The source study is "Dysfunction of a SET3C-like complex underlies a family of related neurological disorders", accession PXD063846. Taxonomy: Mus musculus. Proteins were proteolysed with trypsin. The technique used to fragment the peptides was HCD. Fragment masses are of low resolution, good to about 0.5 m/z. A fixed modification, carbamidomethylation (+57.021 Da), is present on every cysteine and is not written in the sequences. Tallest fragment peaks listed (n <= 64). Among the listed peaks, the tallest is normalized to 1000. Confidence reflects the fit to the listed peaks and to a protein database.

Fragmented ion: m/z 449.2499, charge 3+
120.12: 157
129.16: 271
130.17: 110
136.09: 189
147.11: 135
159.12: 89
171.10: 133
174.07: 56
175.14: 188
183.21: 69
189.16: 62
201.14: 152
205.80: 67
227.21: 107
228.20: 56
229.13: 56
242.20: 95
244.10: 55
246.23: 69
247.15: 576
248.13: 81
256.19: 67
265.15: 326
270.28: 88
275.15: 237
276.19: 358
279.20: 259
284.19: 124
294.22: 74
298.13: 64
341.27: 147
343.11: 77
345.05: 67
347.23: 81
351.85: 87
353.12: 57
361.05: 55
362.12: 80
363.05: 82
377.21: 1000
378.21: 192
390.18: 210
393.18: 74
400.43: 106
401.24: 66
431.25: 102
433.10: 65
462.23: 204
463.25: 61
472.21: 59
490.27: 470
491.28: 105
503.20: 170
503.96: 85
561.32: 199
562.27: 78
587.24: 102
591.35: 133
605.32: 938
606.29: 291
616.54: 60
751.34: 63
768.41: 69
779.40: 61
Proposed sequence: AVVAESLNNTSIK
How sure: highly likely, 90%
Modifications: none; Elemental formula: C57H100N16O21; Intensity explained: 16%; Cleavages seen: 6 of 12; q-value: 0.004; Protein: Replication factor C subunit 1 (Rfc1, P35601); Residues: 672-684; Residues whose order the peaks leave open: A1-V2, E5-S6, L7-T10, S11-I12
Marked peaks:
129.16 y(1)-H2O
147.11 y(1)
171.10 b(2)
242.20 a(3) or y(2)-H2O
270.28 b(3)
279.20 b(6) 2+
341.27 b(4)
347.23 y(3)
431.25 y(4)-NH3
503.20 y(9) 2+
591.35 b(12)-H2O 2+